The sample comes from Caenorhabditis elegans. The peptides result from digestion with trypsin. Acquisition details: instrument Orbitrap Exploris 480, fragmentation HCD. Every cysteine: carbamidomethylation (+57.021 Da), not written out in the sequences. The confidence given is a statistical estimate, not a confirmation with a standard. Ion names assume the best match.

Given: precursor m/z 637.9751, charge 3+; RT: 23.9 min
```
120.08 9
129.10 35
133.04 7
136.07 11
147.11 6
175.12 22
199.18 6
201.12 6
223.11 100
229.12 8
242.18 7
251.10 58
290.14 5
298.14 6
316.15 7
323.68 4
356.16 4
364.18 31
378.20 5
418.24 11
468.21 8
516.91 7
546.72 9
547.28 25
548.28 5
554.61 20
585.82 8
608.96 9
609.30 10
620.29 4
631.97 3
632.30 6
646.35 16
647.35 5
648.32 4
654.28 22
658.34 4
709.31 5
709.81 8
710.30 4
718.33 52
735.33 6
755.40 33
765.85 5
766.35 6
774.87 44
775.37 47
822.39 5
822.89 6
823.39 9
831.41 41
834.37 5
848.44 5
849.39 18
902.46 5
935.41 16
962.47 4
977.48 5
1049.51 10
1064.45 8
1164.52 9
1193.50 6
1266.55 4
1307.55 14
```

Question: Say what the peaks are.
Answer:
175.12: y1 +R
290.14: y2 +D
418.24: y3 +K
547.28: y4 +E
646.35: y5 +V
323.68: y5^2
935.41: y7 +CE
468.21: y7^2
1064.45: y8 +E
1193.50: y9 +E
1307.55: y10 +N
654.28: y10^2
718.33: y11^2 +K
774.87: y12^2 +L
516.91: y12^3
831.41: y13^2 +L
554.61: y13^3
608.96: y14^3 +Y
251.10: b2 +SY
364.18: b3 +L
848.44: b7
977.48: b8 +E
1266.55: b10 +CE
709.31: y11-H2O^2
709.81: y11-NH3^2
765.85: y12-H2O^2
766.35: y12-NH3^2
822.39: y13-H2O^2
822.89: y13-NH3^2
223.11: a2
631.97: p-H2O^3
632.30: p-NH3^3
201.12: internal EV-CO
229.12: internal EV
242.18: internal LK
133.04: immonium C(cam)
136.07: immonium Y
775.37: y12^2+i
823.39: y13-NH3^2+i

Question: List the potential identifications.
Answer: SYLLKNEECEVEKDR [0.99]